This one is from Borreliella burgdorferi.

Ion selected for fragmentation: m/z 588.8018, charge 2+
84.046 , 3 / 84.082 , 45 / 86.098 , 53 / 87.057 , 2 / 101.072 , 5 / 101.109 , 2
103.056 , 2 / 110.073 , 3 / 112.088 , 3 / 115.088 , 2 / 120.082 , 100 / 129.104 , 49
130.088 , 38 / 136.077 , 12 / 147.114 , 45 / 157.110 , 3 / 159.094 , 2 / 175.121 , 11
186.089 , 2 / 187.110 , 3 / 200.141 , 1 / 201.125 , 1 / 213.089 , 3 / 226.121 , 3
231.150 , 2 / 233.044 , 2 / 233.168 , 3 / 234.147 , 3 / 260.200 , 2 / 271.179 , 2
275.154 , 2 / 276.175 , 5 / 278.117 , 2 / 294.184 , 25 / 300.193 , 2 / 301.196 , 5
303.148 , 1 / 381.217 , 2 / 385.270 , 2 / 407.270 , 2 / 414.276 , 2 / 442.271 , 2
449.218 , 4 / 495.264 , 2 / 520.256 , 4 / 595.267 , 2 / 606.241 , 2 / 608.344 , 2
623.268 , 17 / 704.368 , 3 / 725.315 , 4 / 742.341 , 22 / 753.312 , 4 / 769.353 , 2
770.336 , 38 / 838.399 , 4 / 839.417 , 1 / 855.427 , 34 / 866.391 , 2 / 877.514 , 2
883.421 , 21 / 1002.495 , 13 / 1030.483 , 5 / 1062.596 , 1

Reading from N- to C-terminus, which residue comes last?
K (lysine).

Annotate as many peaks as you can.
147.114 [y1 +K], 294.184 [y2 +F], 407.270 [y3 +I], 608.344 [y5 +NS], 770.336 [b6], 883.421 [b7 +I], 1030.483 [b8 +F], 129.104 [y1-H2O], 130.088 [y1-NH3], 276.175 [y2-H2O], 753.312 [b6-NH3], 866.391 [b7-NH3], 742.341 [a6], 855.427 [a7], 1002.495 [a8], 201.125 [internal-SI], 84.082 [imm K-NH3], 86.098 [imm L/I], 87.057 [imm N], 101.109 [imm K], 120.082 [imm F], 136.077 [imm Y]

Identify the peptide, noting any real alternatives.
(ac)-YTYVNSIFK - probable

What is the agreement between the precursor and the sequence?
Theoretical m/z = 588.8004, thus error = +2.4 ppm.